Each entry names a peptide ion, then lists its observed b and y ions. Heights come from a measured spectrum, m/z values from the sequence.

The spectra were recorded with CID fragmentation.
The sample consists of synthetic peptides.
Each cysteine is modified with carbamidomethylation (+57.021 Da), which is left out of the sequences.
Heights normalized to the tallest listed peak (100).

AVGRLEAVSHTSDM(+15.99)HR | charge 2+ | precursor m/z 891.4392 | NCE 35
BEGIN PEAKS
312.1779   2 [y2]
384.2354   6 [b4]
459.2133   31 [y3]
497.3195   2 [b5]
626.3621   19 [b6]
661.2722   2 [y5]
697.3992   2 [b7]
762.3199   3 [y6]
777.8757   2 [y13++]
796.4676   5 [b8]
804.3834   2 [b15++]
806.3865   2 [y14++]
855.9207   2 [y15++]
883.4996   6 [b9]
899.3788   1 [y7]
986.4108   5 [y8]
1020.5585   4 [b10]
1085.4792   2 [y9]
1121.6062   2 [b11]
1156.5164   14 [y10]
1208.6382   1 [b12]
1285.5590   2 [y11]
1323.6652   100 [b13]
1398.6431   4 [y12]
1470.7006   2 [b14]
1607.7595   15 [b15]
END PEAKS

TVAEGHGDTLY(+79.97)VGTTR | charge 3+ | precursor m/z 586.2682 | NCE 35
BEGIN PEAKS
201.1234   7 [b2]
377.2143   2 [y3]
434.2358   15 [y4]
434.6934   1 [b9++]
445.2126   2 [y7++]
458.2245   1 [b5]
491.2354   3 [b10++]
495.7364   2 [y8++]
533.3042   12 [y5]
553.2499   2 [y9++]
612.7502   16 [b11++]
662.2845   8 [b12++]
678.8008   3 [y12++]
690.7952   3 [b13++]
743.3221   3 [y13++]
776.3339   9 [y6]
778.8407   100 [y14++]
828.3749   1 [y15++]
868.3795   1 [b9]
981.4636   2 [b10]
1224.4933   1 [b11]
END PEAKS

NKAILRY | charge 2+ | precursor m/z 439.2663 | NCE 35
BEGIN PEAKS
182.0812   4 [y1]
243.1452   17 [b2]
282.6788   2 [y4++]
314.1823   17 [b3]
338.1823   5 [y2]
348.7294   17 [b6++]
382.2449   17 [y6++]
427.2664   11 [b4]
451.2664   20 [y3]
540.3504   2 [b5]
564.3504   51 [y4]
635.3875   100 [y5]
696.4515   3 [b6]
END PEAKS

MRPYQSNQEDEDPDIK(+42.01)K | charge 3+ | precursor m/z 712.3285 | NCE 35
BEGIN PEAKS
274.6361   2 [b4++]
288.1489   22 [b2]
317.2183   23 [y2]
321.6947   13 [y5++]
338.6654   35 [b5++]
379.2082   1 [y6++]
382.1814   3 [b6++]
430.3024   11 [y3]
439.2029   7 [b7++]
443.7295   1 [y7++]
501.2429   5 [y8++]
503.2322   33 [b8++]
545.3293   4 [y4]
548.2650   12 [b4]
565.7642   5 [y9++]
567.7535   40 [b9++]
625.2670   33 [b10++]
629.7935   9 [y10++]
642.3821   100 [y5]
676.3235   39 [b5]
686.8150   7 [y11++]
689.7883   48 [b11++]
730.3310   8 [y12++]
747.3017   84 [b12++]
757.4091   38 [y6]
763.3556   8 [b6]
794.3603   6 [y13++]
795.8281   3 [b13++]
853.3416   12 [b14++]
875.8920   2 [y14++]
877.3985   17 [b7]
886.4517   24 [y7]
909.8836   34 [b15++]
924.4183   50 [y15++]
994.9363   52 [b16++]
1001.4786   54 [y8]
1002.4689   14 [y16++]
1005.4571   11 [b8]
1130.5211   22 [y9]
1134.4996   6 [b9]
1249.5266   4 [b10]
1258.5797   3 [y10]
1378.5692   1 [b11]
1459.6547   1 [y12]
1493.5962   4 [b12]
END PEAKS

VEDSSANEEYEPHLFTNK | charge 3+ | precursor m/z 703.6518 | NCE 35
BEGIN PEAKS
229.1183   5 [b2]
344.1452   3 [b3]
428.7374   4 [y7++]
431.1772   2 [b4]
493.2587   2 [y8++]
509.2718   2 [y4]
574.7904   4 [y9++]
589.2464   2 [b6]
622.3559   2 [y5]
639.3117   4 [y10++]
760.8544   12 [y12++]
796.3730   15 [y13++]
839.8890   13 [y14++]
856.4676   5 [y7]
883.4050   17 [y15++]
940.9185   100 [y16++]
1005.4398   11 [y17++]
END PEAKS

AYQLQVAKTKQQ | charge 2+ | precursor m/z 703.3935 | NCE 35
BEGIN PEAKS
235.1077   4 [b2]
275.1350   8 [y2]
352.2085   2 [y6++]
363.1663   20 [b3]
403.2299   13 [y3]
451.7584   5 [b8++]
465.7720   2 [y8++]
476.2504   13 [b4]
502.2822   2 [b9++]
504.2776   40 [y4]
522.3140   13 [y9++]
566.3297   6 [b10++]
586.3433   18 [y10++]
604.3090   14 [b5]
630.3589   100 [b11++]
632.3726   32 [y5]
667.8750   7 [y11++]
774.4145   16 [b7]
802.4781   34 [y7]
902.5094   8 [b8]
930.5367   22 [y8]
1003.5571   17 [b9]
1043.6207   20 [y9]
1131.6521   44 [b10]
1171.6793   2 [y10]
1259.7107   15 [b11]
END PEAKS

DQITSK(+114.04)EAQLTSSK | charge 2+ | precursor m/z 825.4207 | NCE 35
BEGIN PEAKS
234.1448   2 [y2]
244.0928   18 [b2]
321.1768   23 [y3]
357.1768   17 [b3]
422.2245   38 [y4]
458.2245   16 [b4]
535.3086   42 [y5]
545.2566   3 [b5]
553.2960   9 [y9++]
596.8120   15 [y10++]
647.3359   36 [y11++]
663.3672   30 [y6]
665.3359   1 [b11++]
703.8779   64 [y12++]
708.8519   1 [b12++]
734.4043   55 [y7]
752.3679   3 [b13++]
767.9072   86 [y13++]
787.3945   10 [b6]
863.4469   71 [y8]
916.4371   11 [b7]
987.4742   12 [b8]
1105.5847   38 [y9]
1115.5327   16 [b9]
1192.6168   76 [y10]
1228.6168   19 [b10]
1293.6644   100 [y11]
1329.6644   16 [b11]
1406.7485   14 [y12]
1416.6965   6 [b12]
1503.7285   3 [b13]
END PEAKS

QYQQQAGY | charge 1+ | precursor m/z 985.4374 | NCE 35
BEGIN PEAKS
292.1292   25 [b2]
420.1878   50 [b3]
438.1983   25 [y4]
548.2463   58 [b4]
566.2569   29 [y5]
676.3049   50 [b5]
694.3155   4 [y6]
747.3420   100 [b6]
804.3635   67 [b7]
END PEAKS

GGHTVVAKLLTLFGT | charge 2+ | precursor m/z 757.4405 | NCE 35
BEGIN PEAKS
252.1091   1 [b3]
324.1554   7 [y3]
353.1568   5 [b4]
437.2395   4 [y4]
452.2252   17 [b5]
488.8005   1 [b10++]
538.2871   29 [y5]
539.3244   11 [b11++]
551.2936   16 [b6]
581.3657   3 [y11++]
595.8664   23 [b12++]
622.3307   17 [b7]
631.8896   2 [y12++]
651.3712   8 [y6]
669.4006   100 [b13++]
697.9114   45 [b14++]
700.4190   7 [y13++]
750.4257   2 [b8]
863.5098   11 [b9]
892.5502   10 [y8]
963.5873   18 [y9]
976.5938   79 [b10]
1062.6558   30 [y10]
1077.6415   15 [b11]
1161.7241   8 [y11]
1190.7256   27 [b12]
1262.7719   5 [y12]
1337.7939   2 [b13]
END PEAKS

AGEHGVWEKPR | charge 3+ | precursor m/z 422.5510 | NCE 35
BEGIN PEAKS
129.0659   9 [b2]
175.1190   6 [y1]
200.6370   4 [y3++]
258.1085   4 [b3]
265.1583   1 [y4++]
272.1717   44 [y2]
276.1323   1 [b6++]
358.1979   23 [y5++]
369.1719   9 [b7++]
395.1674   13 [b4]
400.2667   36 [y3]
407.7321   6 [y6++]
433.6932   4 [b8++]
436.2429   45 [y7++]
452.1888   4 [b5]
504.7723   100 [y8++]
529.3093   32 [y4]
546.2671   1 [b10++]
551.2573   25 [b6]
569.2936   17 [y9++]
597.8044   34 [y10++]
715.3886   14 [y5]
737.3365   10 [b7]
814.4570   3 [y6]
866.3792   12 [b8]
871.4785   5 [y7]
END PEAKS

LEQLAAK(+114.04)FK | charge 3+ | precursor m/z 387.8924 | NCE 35
BEGIN PEAKS
147.1128   9 [y1]
243.1339   38 [b2]
268.6632   17 [y3++]
294.1812   58 [y2]
304.1818   27 [y4++]
339.7003   14 [y5++]
371.1925   45 [b3]
396.2423   3 [y6++]
434.7480   6 [b7++]
460.2716   48 [y7++]
484.2766   58 [b4]
508.2822   2 [b8++]
524.7929   100 [y8++]
536.3191   45 [y3]
555.3137   36 [b5]
607.3562   80 [y4]
626.3508   12 [b6]
678.3933   7 [y5]
END PEAKS

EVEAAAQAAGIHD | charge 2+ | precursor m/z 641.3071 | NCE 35
BEGIN PEAKS
229.1183   4 [b2]
271.1037   41 [y2]
292.1454   1 [y6++]
356.1747   8 [y7++]
358.1609   7 [b3]
384.1878   9 [y3]
427.2118   4 [y9++]
429.1980   9 [b4]
441.2092   100 [y4]
462.7303   4 [y10++]
500.2351   22 [b5]
512.2463   57 [y5]
527.2516   22 [y11++]
571.2722   23 [b6]
574.7884   41 [b12++]
576.7858   30 [y12++]
583.2834   62 [y6]
699.3308   19 [b7]
711.3420   41 [y7]
770.3679   28 [b8]
782.3792   76 [y8]
841.4050   68 [b9]
853.4163   35 [y9]
898.4265   11 [b10]
924.4534   19 [y10]
1011.5106   46 [b11]
1053.4960   18 [y11]
END PEAKS